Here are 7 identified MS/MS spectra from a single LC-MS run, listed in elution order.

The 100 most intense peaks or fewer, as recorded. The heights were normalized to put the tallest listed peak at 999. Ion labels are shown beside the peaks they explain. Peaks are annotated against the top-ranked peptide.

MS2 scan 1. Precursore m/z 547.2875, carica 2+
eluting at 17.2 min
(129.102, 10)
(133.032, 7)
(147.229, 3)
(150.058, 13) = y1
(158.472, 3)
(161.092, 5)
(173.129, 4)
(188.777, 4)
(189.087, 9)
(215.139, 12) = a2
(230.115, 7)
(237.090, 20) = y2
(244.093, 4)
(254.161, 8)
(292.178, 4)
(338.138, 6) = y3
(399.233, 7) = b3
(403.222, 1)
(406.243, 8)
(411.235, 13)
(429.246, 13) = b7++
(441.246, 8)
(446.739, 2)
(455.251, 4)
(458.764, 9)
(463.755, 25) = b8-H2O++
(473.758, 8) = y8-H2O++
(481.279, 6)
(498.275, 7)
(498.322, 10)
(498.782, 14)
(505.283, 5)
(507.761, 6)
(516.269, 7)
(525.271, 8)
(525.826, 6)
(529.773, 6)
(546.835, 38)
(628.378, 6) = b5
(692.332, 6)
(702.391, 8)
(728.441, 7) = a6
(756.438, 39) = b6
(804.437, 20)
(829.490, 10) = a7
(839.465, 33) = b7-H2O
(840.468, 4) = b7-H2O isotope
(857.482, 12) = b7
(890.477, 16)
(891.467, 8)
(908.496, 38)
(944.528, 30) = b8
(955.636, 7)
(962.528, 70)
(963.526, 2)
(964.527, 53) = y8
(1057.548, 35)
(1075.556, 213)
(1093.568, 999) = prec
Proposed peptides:
1. ELRKTQTSM: 90%
Source protein: Mixed lineage kinase domain-like protein (MLKL, Q8NB16)

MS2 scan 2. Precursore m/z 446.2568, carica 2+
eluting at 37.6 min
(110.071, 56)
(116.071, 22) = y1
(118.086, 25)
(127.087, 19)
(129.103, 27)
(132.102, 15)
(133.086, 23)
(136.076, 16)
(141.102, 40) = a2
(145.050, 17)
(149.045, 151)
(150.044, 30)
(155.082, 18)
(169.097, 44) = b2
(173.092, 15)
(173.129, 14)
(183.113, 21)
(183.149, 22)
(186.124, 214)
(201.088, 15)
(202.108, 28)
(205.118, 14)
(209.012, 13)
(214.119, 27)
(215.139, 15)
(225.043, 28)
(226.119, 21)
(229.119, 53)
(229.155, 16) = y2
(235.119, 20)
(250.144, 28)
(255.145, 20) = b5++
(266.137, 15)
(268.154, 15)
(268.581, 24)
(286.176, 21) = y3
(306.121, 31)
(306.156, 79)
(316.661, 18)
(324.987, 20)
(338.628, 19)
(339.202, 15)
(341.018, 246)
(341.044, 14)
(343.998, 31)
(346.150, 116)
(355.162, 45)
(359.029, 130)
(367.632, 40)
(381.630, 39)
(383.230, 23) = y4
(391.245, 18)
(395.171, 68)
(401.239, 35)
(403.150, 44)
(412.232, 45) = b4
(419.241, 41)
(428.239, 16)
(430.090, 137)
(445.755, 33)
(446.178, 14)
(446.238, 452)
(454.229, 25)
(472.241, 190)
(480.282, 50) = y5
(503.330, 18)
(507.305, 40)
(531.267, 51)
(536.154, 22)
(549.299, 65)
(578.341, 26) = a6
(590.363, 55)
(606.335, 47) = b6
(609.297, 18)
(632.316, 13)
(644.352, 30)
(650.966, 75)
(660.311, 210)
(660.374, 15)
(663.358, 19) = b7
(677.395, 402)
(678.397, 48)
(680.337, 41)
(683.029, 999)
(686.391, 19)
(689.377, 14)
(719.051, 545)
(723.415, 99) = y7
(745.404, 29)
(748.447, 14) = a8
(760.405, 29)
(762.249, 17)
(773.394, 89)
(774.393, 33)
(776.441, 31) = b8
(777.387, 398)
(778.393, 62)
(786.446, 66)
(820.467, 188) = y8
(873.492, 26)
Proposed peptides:
1. APSRPPGLP: 90%
Source protein: Lysine-specific demethylase 6B (KDM6B, O15054)

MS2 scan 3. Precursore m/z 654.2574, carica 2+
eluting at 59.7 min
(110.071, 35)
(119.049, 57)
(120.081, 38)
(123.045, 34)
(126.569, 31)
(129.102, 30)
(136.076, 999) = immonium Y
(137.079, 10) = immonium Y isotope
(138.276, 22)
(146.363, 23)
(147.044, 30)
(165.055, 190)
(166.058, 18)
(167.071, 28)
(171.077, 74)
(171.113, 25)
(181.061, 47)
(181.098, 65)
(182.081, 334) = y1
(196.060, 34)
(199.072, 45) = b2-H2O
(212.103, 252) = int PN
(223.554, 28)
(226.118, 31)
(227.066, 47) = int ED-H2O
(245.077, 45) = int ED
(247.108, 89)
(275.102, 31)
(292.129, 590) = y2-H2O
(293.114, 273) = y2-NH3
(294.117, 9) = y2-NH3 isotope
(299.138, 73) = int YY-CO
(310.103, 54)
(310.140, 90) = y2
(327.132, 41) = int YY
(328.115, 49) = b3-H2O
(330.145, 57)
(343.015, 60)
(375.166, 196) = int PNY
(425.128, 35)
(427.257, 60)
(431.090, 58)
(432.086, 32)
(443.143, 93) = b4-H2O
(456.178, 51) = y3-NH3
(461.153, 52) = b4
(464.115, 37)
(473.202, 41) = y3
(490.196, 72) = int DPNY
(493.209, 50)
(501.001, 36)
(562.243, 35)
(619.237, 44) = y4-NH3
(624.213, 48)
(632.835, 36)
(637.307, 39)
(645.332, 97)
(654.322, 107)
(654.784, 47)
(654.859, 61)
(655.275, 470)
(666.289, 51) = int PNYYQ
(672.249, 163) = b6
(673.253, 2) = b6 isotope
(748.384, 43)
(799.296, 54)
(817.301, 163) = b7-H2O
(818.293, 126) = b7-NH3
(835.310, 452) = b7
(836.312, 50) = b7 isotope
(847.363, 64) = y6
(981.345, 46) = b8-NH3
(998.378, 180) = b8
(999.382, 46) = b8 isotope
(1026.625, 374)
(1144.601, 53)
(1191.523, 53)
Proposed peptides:
1. ESEDPNYYQY: 99%

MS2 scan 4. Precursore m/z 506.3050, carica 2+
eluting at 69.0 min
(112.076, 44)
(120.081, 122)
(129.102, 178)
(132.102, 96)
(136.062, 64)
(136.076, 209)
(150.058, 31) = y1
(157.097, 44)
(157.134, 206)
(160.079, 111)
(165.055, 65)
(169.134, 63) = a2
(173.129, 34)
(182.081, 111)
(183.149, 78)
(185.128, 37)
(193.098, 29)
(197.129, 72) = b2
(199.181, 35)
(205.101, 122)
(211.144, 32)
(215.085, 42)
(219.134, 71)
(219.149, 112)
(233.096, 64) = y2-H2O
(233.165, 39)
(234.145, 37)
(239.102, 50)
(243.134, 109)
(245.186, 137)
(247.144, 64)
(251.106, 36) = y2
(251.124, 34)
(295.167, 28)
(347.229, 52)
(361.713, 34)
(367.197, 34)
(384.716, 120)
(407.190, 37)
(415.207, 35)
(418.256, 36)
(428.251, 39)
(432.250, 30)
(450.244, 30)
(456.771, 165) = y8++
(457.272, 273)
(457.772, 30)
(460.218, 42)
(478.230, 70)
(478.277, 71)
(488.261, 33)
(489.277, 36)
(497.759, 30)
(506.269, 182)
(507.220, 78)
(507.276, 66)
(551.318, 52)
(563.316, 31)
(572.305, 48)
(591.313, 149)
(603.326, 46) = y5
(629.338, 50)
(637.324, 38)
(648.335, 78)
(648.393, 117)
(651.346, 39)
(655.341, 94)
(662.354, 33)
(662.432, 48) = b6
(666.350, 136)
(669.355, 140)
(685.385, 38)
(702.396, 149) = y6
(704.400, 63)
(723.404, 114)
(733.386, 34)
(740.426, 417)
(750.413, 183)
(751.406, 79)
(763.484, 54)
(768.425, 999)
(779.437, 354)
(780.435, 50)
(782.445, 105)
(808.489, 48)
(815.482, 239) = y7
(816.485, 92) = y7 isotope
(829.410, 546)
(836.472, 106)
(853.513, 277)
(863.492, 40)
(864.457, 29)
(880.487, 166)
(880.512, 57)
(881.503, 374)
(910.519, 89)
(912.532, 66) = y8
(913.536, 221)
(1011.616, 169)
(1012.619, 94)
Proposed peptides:
1. VPLVRPVTM: 90%
Source protein: Cyclic AMP-dependent transcription factor ATF-2 (ATF2, P15336)
Probable co-eluting peptide: ALYDKALGY [z=2] - y1 182.081, b2 185.128, y2 239.102, y5 551.318, b5 591.313, b6 662.354, y6 666.350, y7 829.410

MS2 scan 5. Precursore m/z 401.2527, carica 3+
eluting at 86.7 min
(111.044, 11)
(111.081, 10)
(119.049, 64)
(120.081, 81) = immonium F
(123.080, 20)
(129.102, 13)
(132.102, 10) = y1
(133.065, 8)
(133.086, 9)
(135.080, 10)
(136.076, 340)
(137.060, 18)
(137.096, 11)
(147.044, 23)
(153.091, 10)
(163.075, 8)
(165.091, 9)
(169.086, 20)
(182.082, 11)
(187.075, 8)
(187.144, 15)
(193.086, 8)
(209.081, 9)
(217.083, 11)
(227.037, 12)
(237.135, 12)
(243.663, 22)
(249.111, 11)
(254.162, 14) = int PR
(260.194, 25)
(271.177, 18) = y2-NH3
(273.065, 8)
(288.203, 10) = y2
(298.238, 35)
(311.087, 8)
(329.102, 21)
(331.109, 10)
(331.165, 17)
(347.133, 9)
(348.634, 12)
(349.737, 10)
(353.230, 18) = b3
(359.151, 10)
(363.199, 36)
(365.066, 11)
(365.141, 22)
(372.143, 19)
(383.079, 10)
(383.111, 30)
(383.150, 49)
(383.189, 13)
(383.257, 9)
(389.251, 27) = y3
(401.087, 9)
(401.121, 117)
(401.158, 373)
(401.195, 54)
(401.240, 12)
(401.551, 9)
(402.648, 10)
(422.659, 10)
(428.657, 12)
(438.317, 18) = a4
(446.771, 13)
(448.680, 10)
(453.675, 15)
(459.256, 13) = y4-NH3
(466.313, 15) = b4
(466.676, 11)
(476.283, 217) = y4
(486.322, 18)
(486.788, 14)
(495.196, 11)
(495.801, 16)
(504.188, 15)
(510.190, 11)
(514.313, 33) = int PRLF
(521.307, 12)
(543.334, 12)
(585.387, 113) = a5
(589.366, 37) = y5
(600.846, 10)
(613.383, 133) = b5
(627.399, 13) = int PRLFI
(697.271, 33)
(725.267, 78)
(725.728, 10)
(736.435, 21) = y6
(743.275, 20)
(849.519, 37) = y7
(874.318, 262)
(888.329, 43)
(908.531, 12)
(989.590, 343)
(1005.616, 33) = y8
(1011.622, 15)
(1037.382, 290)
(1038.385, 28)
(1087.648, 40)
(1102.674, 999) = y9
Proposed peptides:
1. VPRLFISTRL: 99%
Source protein: Unconventional myosin-Ic (MYO1C, O00159)

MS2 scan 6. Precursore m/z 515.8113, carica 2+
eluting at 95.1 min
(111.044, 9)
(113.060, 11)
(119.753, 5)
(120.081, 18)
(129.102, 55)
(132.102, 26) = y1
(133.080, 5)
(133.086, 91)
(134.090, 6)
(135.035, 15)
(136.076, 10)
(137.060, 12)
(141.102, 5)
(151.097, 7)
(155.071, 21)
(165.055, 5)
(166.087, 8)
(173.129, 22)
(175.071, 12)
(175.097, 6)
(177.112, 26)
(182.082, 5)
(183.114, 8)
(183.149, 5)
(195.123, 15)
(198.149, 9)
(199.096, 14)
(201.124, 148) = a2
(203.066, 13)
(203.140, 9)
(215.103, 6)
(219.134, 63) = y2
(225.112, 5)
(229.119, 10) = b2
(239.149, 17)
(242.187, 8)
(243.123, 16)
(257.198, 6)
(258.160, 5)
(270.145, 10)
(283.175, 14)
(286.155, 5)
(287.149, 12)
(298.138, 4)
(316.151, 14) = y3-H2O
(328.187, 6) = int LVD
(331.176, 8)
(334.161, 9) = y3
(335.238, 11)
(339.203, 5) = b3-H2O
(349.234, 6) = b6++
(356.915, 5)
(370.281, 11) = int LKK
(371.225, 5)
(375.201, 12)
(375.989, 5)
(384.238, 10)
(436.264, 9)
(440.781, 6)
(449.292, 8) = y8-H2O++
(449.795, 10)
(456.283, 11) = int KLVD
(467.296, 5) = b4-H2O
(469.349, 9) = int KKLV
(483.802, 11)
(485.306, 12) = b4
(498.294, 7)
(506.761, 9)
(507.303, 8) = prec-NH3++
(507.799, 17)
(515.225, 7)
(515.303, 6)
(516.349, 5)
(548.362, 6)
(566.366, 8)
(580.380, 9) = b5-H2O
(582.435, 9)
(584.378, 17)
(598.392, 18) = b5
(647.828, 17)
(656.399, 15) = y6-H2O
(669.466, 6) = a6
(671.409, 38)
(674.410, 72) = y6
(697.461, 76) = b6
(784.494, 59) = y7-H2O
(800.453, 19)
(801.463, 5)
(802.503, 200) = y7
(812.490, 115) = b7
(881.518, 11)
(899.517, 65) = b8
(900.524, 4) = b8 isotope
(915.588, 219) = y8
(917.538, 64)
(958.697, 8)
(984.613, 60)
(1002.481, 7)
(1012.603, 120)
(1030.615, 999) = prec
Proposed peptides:
1. DLKKLVDSL: 99%
Source protein: E3 ubiquitin-protein ligase TRIM31 (TRIM31, Q9BZY9)

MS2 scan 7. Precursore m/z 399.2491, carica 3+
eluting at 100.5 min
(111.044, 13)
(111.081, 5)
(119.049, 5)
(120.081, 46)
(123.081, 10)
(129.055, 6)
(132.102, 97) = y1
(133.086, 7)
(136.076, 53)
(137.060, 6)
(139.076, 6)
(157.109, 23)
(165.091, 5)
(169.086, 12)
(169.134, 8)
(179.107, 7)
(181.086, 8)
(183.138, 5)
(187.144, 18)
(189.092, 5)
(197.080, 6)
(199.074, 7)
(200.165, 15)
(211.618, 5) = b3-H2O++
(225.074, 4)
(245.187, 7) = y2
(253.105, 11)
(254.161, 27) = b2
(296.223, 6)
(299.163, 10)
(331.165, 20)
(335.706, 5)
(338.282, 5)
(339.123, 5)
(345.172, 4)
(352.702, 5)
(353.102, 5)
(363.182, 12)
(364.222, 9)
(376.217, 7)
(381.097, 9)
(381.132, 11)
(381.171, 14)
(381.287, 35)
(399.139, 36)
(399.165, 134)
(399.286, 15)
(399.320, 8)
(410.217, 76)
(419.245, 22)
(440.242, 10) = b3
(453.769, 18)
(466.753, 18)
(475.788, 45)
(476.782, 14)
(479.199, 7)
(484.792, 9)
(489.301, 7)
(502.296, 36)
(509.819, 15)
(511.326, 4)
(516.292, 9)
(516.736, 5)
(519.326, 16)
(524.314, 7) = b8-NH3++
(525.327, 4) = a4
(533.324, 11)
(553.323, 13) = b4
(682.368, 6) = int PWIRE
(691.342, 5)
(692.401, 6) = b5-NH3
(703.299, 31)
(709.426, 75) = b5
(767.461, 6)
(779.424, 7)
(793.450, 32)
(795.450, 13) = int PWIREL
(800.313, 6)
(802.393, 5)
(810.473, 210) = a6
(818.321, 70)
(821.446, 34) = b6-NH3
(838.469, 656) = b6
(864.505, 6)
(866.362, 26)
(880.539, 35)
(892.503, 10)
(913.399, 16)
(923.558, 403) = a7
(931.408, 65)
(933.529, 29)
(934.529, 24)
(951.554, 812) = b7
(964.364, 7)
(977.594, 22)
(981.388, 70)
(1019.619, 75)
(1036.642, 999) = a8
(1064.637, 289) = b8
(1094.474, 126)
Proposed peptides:
1. RPWIRELIL: 99%
Source protein: Adrenocortical dysplasia protein homolog (ACD, Q96AP0)

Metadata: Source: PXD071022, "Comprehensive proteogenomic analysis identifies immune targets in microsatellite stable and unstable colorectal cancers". Material from Homo sapiens was analysed. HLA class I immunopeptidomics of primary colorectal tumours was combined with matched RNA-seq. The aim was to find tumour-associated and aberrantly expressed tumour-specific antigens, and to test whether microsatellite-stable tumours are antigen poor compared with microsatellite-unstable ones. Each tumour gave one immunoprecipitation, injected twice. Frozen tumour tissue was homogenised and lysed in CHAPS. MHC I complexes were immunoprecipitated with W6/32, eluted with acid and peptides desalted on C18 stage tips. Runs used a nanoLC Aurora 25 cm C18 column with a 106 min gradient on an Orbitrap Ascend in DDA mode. Sample details: material: primary tumor tissue (colon); clinical group: colorectal adenocarcinoma; extract: HLA class I peptides (W6/32 immunoprecipitation). Enzyme field: none; sample not digested. Mass spectrometer: Orbitrap Ascend.